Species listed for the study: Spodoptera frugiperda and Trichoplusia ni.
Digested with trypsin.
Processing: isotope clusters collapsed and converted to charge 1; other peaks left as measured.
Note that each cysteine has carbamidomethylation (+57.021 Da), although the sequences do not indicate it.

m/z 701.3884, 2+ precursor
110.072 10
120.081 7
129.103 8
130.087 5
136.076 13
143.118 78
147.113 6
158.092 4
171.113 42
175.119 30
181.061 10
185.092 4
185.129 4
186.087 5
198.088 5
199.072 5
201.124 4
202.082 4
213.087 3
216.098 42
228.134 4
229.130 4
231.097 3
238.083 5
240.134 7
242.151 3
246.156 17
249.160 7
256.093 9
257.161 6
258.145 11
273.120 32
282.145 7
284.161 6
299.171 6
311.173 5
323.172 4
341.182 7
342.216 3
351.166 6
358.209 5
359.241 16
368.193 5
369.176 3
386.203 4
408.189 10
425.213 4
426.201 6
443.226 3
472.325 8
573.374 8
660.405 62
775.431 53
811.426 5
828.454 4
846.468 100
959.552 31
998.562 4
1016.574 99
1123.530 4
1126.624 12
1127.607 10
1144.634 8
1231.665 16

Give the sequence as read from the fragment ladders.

Precursor: m/z 701.3884; charge: 2+; neutral mass: 1400.762 Da.

The y ions, taken from the C-terminus, build up from water plus a proton (19.018):
y1 175.119: +156.101 = R
y2 246.156: +71.037 = A
y3 359.241: +113.085 = L/I
y4 472.325: +113.084 = L/I
y5 573.374: +101.049 = T
y6 660.405: +87.031 = S
y7 775.431: +115.026 = D
y8 846.468: +71.037 = A
y9 959.552: +113.084 = L/I
y10 1016.574: +57.022 = G
y11 1144.634: +128.060 = Q
y12 1231.665: +87.031 = S
Step from the final y ion to the whole peptide (MH+): 170.10 = a gap that could be A + V, or G + L/I

We read the b series from the N-terminus, starting from a proton (1.007):
b2 171.113: +170.106 = a gap that could be A + V, or G + L/I
b3 258.145: +87.032 = S
b4 386.203: +128.058 = Q
b5 443.226: +57.023 = G

Partial sequence: {170.106}SQGLADSTLLAR. L is written for L/I.

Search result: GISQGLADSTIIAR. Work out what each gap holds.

170.106 Da is GI, whose residues add up to 170.106.
Peptide mass: 1400.762 Da (calculated).

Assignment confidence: confident
Assignments: 846.468: y8 | 1016.574: y10 | 143.118: a2 | 660.405: y6 | 775.431: y7 | 171.113: b2 | 216.098: int. SQ | 273.120: int. SQG | 959.552: y9 | 175.119: y1 | 246.156: y2 | 1231.665: y12 | 359.241: y3 | 1126.624: y11-H2O | 258.145: b3 | 1127.607: y11-NH3 | 573.374: y5 | 472.325: y4 | 1144.634: y11 | 240.134: b3-H2O | 299.171: int. QGL | 426.201: b5-NH3 | 198.088: int. SQ-H2O | 358.209: a4 | 186.087: int. QG | 368.193: b4-H2O | 201.124: int. IS | 828.454: y8-H2O | 386.203: b4 | 185.129: int. LA | 425.213: b5-H2O | 158.092: y1-NH3 | 998.562: y10-H2O | 229.130: y2-NH3 | 342.216: y3-NH3 | 443.226: b5 | 369.176: b4-NH3 | 242.151: int. GLA